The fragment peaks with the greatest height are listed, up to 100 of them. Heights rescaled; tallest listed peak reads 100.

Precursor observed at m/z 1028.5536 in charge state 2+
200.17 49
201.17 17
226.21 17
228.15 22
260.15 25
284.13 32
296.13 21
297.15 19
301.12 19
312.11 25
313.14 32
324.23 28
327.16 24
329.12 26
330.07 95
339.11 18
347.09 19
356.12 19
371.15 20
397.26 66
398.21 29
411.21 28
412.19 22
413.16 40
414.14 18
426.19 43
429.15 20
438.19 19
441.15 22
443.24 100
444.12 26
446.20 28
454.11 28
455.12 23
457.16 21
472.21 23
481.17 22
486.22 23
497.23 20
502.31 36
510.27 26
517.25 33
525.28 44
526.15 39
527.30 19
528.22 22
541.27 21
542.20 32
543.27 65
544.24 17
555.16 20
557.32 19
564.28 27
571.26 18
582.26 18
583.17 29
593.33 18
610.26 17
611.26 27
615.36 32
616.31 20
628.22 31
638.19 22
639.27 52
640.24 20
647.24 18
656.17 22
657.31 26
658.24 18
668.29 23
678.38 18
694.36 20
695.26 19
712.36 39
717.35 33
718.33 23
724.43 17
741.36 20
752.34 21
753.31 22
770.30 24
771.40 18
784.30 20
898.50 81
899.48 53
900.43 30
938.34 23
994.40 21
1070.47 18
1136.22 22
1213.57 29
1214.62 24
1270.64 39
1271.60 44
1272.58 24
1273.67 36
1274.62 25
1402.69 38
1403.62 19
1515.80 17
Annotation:
y2 260.15
y4 502.31
y5 615.36
y7 898.50
y10 1213.57
y11 1270.64
b3 330.07
b4 443.24
b5 542.20
y3-H2O 371.15
b3-H2O 312.11
b3-NH3 313.14
b4-NH3 426.19
b5-NH3 525.28
b4 isotope 444.12
y7 isotope 899.48
y10 isotope 1214.62
Putative IDs:
- NSQLVLMGPSMPWLLELK | 0.99
PTMs: none | Theoretical neutral mass: 2055.0897 Da | Error: +1.4 ppm | Intensity explained: 26% | Backbone bonds with an ion: 9 of 17 | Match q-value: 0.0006 | Source protein: Heavy-metal chelation domain-containing protein (Tery_4584, Q10W14) | Organism: Trichodesmium erythraeum | Residues the ladder does not order: N1-Q3, L6-M7, P9-M11, P12-W13, L15-E16, L17-K18

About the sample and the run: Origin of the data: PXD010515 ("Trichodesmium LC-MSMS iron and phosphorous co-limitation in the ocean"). The sample comes from Trichodesmium erythraeum IMS101. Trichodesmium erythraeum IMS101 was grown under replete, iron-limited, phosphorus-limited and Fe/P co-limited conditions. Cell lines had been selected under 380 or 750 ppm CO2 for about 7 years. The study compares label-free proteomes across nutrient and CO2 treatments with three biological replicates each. Recorded for this sample: strain: IMS101. Digest: trypsin. Spectrometer: Orbitrap Fusion. The fragment scans are low resolution (about ±0.5 m/z).